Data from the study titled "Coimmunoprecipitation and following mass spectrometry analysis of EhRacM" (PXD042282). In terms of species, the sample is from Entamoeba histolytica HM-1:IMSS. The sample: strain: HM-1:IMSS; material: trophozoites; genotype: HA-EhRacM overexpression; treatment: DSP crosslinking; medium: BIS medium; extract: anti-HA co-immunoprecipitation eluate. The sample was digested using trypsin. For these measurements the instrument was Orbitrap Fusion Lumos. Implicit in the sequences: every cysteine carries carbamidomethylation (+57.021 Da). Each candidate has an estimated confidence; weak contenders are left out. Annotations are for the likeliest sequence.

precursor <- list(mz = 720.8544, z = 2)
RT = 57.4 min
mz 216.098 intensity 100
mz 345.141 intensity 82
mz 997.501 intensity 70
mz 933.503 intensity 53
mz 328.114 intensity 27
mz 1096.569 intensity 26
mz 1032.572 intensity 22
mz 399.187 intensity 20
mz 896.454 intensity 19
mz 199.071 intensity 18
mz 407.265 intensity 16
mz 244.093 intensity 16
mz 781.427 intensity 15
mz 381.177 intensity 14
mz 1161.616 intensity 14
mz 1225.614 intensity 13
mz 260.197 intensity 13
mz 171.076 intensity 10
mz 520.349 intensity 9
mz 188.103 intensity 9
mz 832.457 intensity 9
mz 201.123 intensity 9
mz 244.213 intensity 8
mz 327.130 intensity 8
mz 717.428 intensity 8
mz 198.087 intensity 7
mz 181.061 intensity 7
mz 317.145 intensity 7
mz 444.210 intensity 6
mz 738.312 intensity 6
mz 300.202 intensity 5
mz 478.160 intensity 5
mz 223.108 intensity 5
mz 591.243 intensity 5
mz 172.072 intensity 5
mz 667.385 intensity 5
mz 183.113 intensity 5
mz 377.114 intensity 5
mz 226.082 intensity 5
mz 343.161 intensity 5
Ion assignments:
260.197 y2 +IK
407.265 y3 +F
520.349 y4 +L
667.385 y5 +M[Oxidation]
781.427 y6 +N
896.454 y7 +D
997.501 y8 +T
1096.569 y9 +V
1225.614 y10 +E
216.098 b2 +TN
345.141 b3 +E
444.210 b4 +V
717.428 y6-CH4SO
832.457 y7-CH4SO
933.503 y8-CH4SO
1032.572 y9-CH4SO
1161.616 y10-CH4SO
198.087 b2-H2O
199.071 b2-NH3
327.130 b3-H2O
328.114 b3-NH3
188.103 a2
317.145 a3
183.113 internal VT-H2O
201.123 internal VT
226.082 internal NE-H2O
244.093 internal NE
343.161 internal NEV
377.114 internal DNM[Oxidation]
478.160 internal TDNM[Oxidation]
Possible identities:
* TNEVTDNM[Oxidation]LFIK (prob. 0.99)
Chemical formula: C62H101N15O22S | Theoretical neutral mass: 1439.6966 Da | Error: -1.7 ppm | Explained intensity: 88% | Bonds covered: 9 of 11 | Protein match: Enhancer binding protein-1 (EHI_121780, C4M5C4) | Species: Entamoeba histolytica | Stretches of unproven order: T1-N2, I11-K12